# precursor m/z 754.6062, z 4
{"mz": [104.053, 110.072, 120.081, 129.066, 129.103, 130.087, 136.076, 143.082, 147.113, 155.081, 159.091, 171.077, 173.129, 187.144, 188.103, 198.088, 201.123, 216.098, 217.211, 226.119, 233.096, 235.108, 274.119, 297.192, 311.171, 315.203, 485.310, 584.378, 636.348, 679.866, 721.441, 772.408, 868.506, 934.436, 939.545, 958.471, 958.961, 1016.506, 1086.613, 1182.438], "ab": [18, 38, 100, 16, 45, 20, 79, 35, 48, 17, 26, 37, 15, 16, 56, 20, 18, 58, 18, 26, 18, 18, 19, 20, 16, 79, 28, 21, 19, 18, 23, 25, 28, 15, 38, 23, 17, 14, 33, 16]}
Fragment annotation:
- 147.113: y1 +K
- 315.203: y3 +PA
- 485.310: y5 +GL
- 584.378: y6 +V
- 721.441: y7 +H
- 868.506: y8 +F
- 939.545: y9 +A
- 1086.613: y10 +F
- 636.348: y12(2+) +GQ
- 679.866: y13(2+) +S
- 216.098: b2 +NT
- 129.103: y1-18
- 130.087: y1-17
- 201.123: y2-17
- 297.192: y3-18
- 198.088: b2-18
- 311.171: b3-18
- 188.103: a2
- 235.108: internal FS
- 104.053: immonium M
- 110.072: immonium H
- 120.081: immonium F
- 136.076: immonium Y
Putative IDs:
1. NTLSLMHSC[Carbamidomethyl]GMYDFSGQFAFHVGLPAK (0.90)
Formula: C135H199N35O38S3
Order taken from the database: N1-T2, L3-F14, G16-Q17, G23-L24, P25-A26

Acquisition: Organism: Homo sapiens. The sample: material: brain tissue; clinical group: idiopathic Parkinson's disease. Enzyme: trypsin. Mass spectrometer Q Exactive HF, fragmentation HCD.